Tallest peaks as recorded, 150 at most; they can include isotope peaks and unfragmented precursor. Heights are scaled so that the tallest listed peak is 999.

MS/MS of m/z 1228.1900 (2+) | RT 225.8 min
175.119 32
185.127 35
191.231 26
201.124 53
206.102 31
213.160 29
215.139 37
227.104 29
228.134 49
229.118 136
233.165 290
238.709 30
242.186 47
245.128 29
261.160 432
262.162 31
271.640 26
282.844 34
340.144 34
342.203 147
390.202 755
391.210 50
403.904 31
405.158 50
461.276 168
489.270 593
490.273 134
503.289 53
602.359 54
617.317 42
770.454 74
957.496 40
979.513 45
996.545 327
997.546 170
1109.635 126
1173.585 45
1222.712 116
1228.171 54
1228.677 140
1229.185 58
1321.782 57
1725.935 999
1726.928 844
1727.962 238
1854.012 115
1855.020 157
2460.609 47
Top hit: FLEVIKPFC[Carbamidomethyl]VILPEIQKPER - 99%
Elemental formula: C116H187N27O29S
Explained intensity: 85%
Backbone bonds with an ion: 11 of 19
From protein: Protein transport protein Sec61 subunit alpha isoform 1 (SEC61A1, P61619)
Neutral mass: 2454.365 Da
Residues the ladder does not order: F1-L2, P7-C9, P13-E14, I15-E19
Identified fragments: y1 +R at 175.119 | y6 at 770.454 | y8 +PE at 996.545 | y9 +L at 1109.635 | y10 +I at 1222.712 | y11 +V at 1321.782 | y14 +PFC[Carbamidomethyl] at 1725.935 | y15 +K at 1854.012 | b2 +FL at 261.160 | b3 +E at 390.202 | b4 +V at 489.270 | b5 +I at 602.359 | y8-NH3 at 979.513 | a2 at 233.165 | a4 at 461.276 | int EV-CO at 201.124 | int VI at 213.160 | int PE at 227.104 | int EV at 229.118 | int IK at 242.186 | int PF at 245.128 | int LEV at 342.203 | int PFC[Carbamidomethyl] at 405.158 | b2 13C at 262.162 | b4 13C at 490.273 | y8 13C at 997.546 | y14 13C at 1726.928 | y15 13C at 1855.020

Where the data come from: Organism of origin: Homo sapiens. The sample: material: eutopic endometrial stromal cells; method: SILAC spike-in standard, Q Exactive LC-MS/MS. Enzyme used for proteolysis: trypsin. The method of fragmentation was HCD.